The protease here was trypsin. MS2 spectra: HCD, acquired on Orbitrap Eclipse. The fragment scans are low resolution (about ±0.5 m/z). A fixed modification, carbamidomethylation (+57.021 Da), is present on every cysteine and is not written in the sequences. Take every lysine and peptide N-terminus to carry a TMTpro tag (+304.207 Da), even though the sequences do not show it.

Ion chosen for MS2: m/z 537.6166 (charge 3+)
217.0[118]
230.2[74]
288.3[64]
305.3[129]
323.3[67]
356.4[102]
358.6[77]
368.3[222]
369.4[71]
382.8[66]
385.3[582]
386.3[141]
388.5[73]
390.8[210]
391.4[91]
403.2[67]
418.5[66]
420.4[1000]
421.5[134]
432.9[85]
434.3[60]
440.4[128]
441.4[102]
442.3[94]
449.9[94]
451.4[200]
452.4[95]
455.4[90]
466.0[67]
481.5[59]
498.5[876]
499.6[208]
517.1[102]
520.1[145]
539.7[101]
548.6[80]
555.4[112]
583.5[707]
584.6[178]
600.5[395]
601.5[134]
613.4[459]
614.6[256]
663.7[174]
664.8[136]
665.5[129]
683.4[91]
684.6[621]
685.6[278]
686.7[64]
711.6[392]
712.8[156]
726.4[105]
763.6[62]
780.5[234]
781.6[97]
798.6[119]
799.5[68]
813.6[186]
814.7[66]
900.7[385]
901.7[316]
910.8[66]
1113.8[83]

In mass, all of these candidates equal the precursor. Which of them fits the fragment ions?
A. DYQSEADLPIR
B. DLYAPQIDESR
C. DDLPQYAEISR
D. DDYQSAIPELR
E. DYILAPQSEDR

Option A: DYQSEADLPIR.

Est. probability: 99%
Fragment matches: 288.3 is y2; 356.4 is b3 2+; 385.3 is y3; 386.3 is y3 M+1; 420.4 is b1; 421.5 is b1 M+1; 455.4 is b5-H2O 2+; 481.5 is y4-NH3; 498.5 is y4; 499.6 is y4 M+1; 548.6 is b7-H2O 2+; 555.4 is a2; 583.5 is b2; 584.6 is b2 M+1; 613.4 is y5; 684.6 is y6; 685.6 is y6 M+1; 711.6 is b3; 780.5 is b4-H2O; 781.6 is b4-H2O M+1; 798.6 is b4; 799.5 is b4 M+1; 813.6 is y7; 814.7 is y7 M+1; 900.7 is y8